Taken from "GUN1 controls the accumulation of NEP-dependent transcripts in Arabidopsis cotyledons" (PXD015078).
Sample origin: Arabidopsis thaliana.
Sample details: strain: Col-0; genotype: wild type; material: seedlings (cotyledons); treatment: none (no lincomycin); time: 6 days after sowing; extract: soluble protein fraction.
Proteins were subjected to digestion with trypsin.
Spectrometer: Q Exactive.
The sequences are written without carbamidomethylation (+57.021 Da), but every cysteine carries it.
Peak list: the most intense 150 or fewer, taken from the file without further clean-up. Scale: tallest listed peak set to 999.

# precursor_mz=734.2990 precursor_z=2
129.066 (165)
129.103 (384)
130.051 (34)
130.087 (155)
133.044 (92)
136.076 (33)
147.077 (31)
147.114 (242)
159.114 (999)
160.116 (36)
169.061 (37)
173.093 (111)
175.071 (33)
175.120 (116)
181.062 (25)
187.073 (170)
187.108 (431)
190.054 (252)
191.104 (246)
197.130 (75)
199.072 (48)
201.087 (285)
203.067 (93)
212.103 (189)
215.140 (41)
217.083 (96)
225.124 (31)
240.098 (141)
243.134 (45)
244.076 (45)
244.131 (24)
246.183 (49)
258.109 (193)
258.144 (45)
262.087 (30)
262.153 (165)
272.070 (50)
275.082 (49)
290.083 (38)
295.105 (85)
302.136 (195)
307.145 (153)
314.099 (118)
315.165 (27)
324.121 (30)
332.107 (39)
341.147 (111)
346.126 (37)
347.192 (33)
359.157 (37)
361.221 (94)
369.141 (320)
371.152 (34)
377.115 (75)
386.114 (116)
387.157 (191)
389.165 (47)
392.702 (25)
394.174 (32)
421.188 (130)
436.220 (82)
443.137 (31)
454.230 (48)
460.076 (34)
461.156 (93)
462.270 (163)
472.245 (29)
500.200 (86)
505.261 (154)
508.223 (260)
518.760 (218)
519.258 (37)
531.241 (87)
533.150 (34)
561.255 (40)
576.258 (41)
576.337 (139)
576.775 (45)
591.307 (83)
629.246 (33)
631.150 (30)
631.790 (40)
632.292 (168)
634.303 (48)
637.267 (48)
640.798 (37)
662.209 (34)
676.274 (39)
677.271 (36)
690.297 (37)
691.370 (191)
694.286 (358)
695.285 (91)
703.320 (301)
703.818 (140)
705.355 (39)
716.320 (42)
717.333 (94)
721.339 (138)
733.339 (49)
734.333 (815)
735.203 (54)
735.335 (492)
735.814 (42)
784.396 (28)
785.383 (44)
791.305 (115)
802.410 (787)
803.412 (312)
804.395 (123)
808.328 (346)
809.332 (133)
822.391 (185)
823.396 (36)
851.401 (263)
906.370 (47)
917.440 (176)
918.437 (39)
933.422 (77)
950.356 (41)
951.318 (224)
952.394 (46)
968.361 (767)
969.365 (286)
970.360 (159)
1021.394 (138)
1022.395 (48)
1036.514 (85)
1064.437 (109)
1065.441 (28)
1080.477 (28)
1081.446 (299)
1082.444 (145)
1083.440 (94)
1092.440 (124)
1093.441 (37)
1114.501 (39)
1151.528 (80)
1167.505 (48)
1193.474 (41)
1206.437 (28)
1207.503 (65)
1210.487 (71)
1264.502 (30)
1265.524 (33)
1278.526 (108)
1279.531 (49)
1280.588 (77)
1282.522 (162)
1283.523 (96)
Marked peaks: 968.361 is y8 | 129.103 is y1-H2O | 694.286 is y6 | 808.328 is y7 | 369.141 is b4-H2O | 1081.446 is y9 | 969.365 is y8 13C | 508.223 is y4 | 147.114 is y1 | 258.109 is b3 | 387.157 is b4 | 187.073 is b2 | 970.360 is y8 13C2 | 130.087 is y1-NH3 | 307.145 is y2 | 1082.444 is y9 13C | 240.098 is b3-H2O | 809.332 is y7 13C | 421.188 is y3 | 791.305 is y7-NH3 | 1083.440 is y9 13C2 | 133.044 is immonium C(cam) | 695.285 is y6 13C | 1210.487 is y10 | 637.267 is y5 | 1193.474 is y10-NH3 | 950.356 is y8-H2O | 332.107 is internal-CNG | 676.274 is y6-H2O | 169.061 is b2-H2O | 359.157 is a4 | 1264.502 is y11-NH3
Proposed sequence: EGAEICNGESNCK (99%)
Mods: only the fixed ones
Chemical formula: C55H90N18O25S2
Monoisotopic mass: 1466.5766 Da
Mass error: +4.7 ppm
Bonds covered: 11 of 12
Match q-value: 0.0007
Neutral mass: 1466.583 Da
Order taken from the database: E1-G2